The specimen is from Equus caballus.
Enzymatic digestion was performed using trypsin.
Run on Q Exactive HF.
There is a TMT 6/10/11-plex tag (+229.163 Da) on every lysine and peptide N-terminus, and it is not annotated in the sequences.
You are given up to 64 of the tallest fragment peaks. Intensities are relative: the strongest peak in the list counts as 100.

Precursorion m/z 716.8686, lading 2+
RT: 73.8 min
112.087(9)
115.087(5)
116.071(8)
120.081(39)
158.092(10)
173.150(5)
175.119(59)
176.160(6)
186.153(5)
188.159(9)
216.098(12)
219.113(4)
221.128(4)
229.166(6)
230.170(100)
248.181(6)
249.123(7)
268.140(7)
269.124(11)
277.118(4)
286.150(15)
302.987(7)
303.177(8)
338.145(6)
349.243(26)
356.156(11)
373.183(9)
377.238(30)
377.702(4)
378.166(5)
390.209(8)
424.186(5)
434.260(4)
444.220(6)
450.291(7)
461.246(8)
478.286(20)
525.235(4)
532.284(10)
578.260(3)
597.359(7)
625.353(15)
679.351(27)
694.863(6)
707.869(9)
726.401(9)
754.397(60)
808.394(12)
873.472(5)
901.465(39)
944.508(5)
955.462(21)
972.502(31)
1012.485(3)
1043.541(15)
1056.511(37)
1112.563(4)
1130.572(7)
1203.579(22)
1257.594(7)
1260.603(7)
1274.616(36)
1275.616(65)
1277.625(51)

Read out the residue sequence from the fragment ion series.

The precursor m/z of 716.8686 at charge 2+ translates to a neutral mass of 1431.723 Da.

y ladder as read from the C-terminus, with water plus a proton (19.018) as the base:
y1 175.119: +156.101 = R
y2 303.177: +128.058 = Q
y3 390.209: +87.032 = S
y4 461.246: +71.037 = A
y5 532.284: +71.038 = A
y6 679.351: +147.067 = F
y7 808.394: +129.043 = E
y8 955.462: +147.068 = F
y9 1056.511: +101.049 = T
Spacing between the final y ion and MH+: 376.22 = F with the terminal +229.16

The b series goes from the N-terminus, and its starting value is a proton (1.007):
b1 377.238: +376.231 = F with the terminal +229.16
b2 478.286: +101.048 = T
b3 625.353: +147.067 = F
b4 754.397: +129.044 = E
b5 901.465: +147.068 = F
b6 972.502: +71.037 = A
b7 1043.541: +71.039 = A
b8 1130.572: +87.031 = S
From the final b ion to the full peptide (MH+, water subtracted): 284.15 = tentatively Q + R, order unknown

The assignment is FTFEFAASQR, and calculation gives its mass as 1431.735 Da.

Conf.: 99%
Matched peaks:
y1 +R 175.12
y2 +Q 303.18
y3 +S 390.21
y4 +A 461.25
y5 +A 532.28
y6 +F 679.35
y7 +E 808.39
y8 +F 955.46
y9 +T 1056.51
b1 +F 377.24
b2 +T 478.29
b3 +F 625.35
b4 +E 754.40
b5 +F 901.47
b6 +A 972.50
b7 +A 1043.54
b8 +S 1130.57
y1-NH3 158.09
y2-NH3 286.15
y3-NH3 373.18
y4-NH3 444.22
b8-H2O 1112.56
a1 349.24
a2 450.29
a3 597.36
a4 726.40
a5 873.47
a6 944.51
precursor-H2O++ 707.87
int(SQ) 216.10
int(FA) 219.11
int(TF-CO) 221.13
int(TF) 249.12
int(FE) 277.12
int(TFE) 378.17
int(FEF) 424.19
int(TFEF) 525.24
imm(R-NH3) 112.09
imm(F) 120.08
whole tag 230.17